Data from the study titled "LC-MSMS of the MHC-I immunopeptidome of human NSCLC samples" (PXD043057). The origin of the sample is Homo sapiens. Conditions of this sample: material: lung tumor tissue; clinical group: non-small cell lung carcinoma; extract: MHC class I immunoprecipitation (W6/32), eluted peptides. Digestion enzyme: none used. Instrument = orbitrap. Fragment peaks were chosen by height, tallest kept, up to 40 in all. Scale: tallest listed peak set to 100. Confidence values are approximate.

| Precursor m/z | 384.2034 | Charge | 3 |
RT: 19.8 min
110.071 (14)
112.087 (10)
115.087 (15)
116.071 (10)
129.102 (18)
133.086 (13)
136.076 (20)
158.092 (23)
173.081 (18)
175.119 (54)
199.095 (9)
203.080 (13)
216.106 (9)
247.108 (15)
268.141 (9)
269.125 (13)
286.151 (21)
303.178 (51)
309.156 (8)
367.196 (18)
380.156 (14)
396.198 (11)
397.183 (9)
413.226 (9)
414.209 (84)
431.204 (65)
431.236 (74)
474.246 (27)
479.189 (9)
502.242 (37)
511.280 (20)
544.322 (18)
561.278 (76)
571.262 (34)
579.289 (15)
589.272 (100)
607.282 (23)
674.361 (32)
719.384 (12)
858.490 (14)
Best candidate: EYRASLQQR (prob. 99%)
Chemical formula: C48H79N17O16
Monoisotopic mass: 1149.5891 Da
Backbone bonds with an ion: 6 of 8
Protein match: Protrudin (ZFYVE27, Q5T4F4)
Position in protein: 225-233
Protein's organism: Homo sapiens
Residues whose order the peaks leave open: R3-S5
Labelled peaks: 112.087 imm. R-NH3 | 136.076 imm. Y | 158.092 y(1)-NH3 | 175.119 y(1) | 216.106 b(3)-H2O²⁺ | 286.151 y(2)-NH3 | 303.178 y(2) | 413.226 y(3)-H2O | 414.209 y(3)-NH3 | 431.204 b(3)-H2O | 431.236 y(3) | 502.242 b(4)-H2O | 511.280 y(8)²⁺ | 544.322 y(4) | 579.289 a(5) | 589.272 b(5)-H2O | 607.282 b(5) | 858.490 y(7)